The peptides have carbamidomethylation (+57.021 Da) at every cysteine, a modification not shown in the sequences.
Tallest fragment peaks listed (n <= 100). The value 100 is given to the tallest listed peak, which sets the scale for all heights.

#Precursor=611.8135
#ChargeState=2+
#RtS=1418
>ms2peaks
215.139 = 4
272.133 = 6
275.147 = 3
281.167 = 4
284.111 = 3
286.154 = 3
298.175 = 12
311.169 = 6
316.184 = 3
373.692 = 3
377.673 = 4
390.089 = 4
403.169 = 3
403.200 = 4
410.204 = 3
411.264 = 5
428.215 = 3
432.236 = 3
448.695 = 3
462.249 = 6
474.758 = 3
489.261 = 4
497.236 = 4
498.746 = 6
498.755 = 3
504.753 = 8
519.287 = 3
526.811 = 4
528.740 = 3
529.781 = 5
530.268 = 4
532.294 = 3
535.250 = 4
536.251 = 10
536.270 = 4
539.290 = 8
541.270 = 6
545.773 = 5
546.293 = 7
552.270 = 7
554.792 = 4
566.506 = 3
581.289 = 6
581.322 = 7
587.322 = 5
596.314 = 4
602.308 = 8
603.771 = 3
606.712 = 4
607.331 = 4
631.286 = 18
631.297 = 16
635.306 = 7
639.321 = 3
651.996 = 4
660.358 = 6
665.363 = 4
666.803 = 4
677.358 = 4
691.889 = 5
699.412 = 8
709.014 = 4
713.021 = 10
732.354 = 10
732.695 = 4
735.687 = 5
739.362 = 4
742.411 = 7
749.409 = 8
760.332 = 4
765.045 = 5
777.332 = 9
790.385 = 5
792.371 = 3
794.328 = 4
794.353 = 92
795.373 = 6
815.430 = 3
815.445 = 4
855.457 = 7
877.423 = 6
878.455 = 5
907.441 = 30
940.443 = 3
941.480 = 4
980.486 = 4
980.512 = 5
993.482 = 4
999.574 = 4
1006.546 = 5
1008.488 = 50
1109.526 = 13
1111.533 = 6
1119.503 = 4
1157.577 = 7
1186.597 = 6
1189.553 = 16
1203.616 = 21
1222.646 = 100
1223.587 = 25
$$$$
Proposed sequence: ITTIYNNNNR
Estimated confidence: very high
Runners-up: none close
Theoretical neutral mass: 1221.6102 Da
Precursor mass error: +1.8 ppm
Backbone bonds with an ion: 6 of 9
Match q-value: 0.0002
Organism: Chryseobacterium nematophagum
Order taken from the database: N8-R10
Peak identities: 403.200 [y3+] | 631.286 [y5+] | 794.353 [y6+] | 907.441 [y7+] | 1008.488 [y8+] | 504.753 [y8++] | 1109.526 [y9+] | 215.139 [b2+] | 316.184 [b3+] | 272.133 [y2-NH3+] | 777.332 [y6-NH3+] | 298.175 [b3-H2O+] | 411.264 [b4-H2O+]

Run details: Species of origin: Chryseobacterium nematophagum. Experimental condition: material: culture supernatant (secreted proteins); genotype: wild type; time: overnight culture; extract: TCA precipitation. Protease: trypsin. Instrument = timsTOF HT.